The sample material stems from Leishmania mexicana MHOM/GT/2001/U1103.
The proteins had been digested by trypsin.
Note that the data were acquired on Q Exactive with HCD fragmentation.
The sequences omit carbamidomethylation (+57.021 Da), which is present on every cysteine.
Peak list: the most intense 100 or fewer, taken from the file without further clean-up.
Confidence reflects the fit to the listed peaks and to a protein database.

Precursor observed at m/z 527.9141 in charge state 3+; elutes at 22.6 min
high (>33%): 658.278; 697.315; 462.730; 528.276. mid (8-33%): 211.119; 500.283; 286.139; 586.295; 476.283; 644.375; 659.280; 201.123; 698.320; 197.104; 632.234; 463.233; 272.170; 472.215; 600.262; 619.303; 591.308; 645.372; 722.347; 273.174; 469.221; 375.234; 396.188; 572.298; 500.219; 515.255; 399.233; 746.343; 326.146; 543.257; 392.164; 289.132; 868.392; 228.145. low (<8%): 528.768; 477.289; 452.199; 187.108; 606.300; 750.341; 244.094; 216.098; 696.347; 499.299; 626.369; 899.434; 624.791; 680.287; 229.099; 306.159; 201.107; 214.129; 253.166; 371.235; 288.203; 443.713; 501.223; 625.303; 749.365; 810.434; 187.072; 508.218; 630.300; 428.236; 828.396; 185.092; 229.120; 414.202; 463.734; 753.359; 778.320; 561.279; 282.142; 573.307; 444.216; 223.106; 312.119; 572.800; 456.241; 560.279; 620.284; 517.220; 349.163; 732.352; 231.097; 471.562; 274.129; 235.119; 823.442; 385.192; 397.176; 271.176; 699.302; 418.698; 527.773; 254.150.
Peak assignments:
306.159 y2 +MR
469.221 y3 +Y
600.262 y4 +M
697.315 y5 +P
349.163 y5(2+)
462.730 y7(2+) +AR
620.284 y10(2+) +EAD
214.129 b2 +GR
472.215 b4 +EE
543.257 b5 +A
658.278 b6 +D
289.132 y2-17
452.199 y3-17
680.287 y5-17
418.698 y6-17(2+)
197.104 b2-17
326.146 b3-17
868.392 b8-17
515.255 a5
187.072 int(AD)
201.107 int(PM-28)
228.145 int(AR)
229.099 int(PM)
392.164 int(PMY)
456.241 int(ARPM)
463.233 y7(2+) M+1
463.734 y7(2+) M+2
659.280 b6 M+1
698.320 y5 M+1
Leading candidate: GREEADARPMYMR (0.99)
Mods: none; Theoretical neutral mass: 1580.7188 Da; Precursor mass error: +1.1 ppm; Explained intensity: 45%; Bonds covered: 9 of 12; Protein's organism: Leishmania mexicana; Measured neutral mass: 1580.720 Da; Order taken from the database: G1-R2, A7-R8, M12-R13